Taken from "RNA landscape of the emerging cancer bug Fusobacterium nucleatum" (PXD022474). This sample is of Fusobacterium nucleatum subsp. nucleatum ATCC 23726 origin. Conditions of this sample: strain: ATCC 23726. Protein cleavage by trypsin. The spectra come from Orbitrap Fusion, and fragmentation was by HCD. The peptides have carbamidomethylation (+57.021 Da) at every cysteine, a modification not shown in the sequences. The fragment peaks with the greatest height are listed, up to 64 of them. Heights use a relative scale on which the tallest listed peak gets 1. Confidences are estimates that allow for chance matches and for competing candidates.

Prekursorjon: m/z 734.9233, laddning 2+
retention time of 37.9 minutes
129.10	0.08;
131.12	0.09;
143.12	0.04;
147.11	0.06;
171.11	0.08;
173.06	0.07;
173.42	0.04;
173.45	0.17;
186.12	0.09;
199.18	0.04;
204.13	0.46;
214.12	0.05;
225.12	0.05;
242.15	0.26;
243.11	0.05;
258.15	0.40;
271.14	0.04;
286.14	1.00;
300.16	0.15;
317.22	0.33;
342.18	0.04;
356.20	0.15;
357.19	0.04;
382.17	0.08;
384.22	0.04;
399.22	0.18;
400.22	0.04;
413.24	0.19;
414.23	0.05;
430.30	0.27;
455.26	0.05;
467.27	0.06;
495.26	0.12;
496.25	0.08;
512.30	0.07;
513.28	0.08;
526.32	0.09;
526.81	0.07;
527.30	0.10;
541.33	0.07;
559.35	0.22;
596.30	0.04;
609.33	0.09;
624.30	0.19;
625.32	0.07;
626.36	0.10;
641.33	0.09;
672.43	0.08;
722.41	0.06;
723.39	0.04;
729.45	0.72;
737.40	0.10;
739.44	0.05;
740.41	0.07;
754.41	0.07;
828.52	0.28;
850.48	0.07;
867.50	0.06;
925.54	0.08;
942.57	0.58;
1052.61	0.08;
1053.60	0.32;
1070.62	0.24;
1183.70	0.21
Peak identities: y1-18 at 129.10, int GI-28 at 143.12, y1 at 147.11, int GI at 171.11, b2 at 173.06, y2-18 at 186.12, y2 at 204.13, int NV at 214.12, int LQ at 242.15, int QN at 243.11, a3 at 258.15, int NVG at 271.14, b3 at 286.14, int GLE at 300.16, y3 at 317.22, int QNV at 342.18, b4 at 399.22, int GLEL at 413.24, y4 at 430.30, int LQNV at 455.26, y10-18^2 at 526.81, y10-17^2 at 527.30, y5-18 at 541.33, y5 at 559.35, b6-17 at 624.30, b6 at 641.33, y6 at 672.43, y7 at 729.45, y8 at 828.52, y9-17 at 925.54, y9 at 942.57, y10-18 at 1052.61, y10-17 at 1053.60, y10 at 1070.62, y11 at 1183.70
Interpretation: DGILQNVGLELLGK (99%)
Modified residues: none; Elemental formula: C65H113N17O21; Theoretical neutral mass: 1467.8297 Da; Explained intensity: 77%; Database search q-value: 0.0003; Protein: Electron transfer flavoprotein FAD-binding domain protein (etfA, D5RDU7); Protein's organism: Fusobacterium nucleatum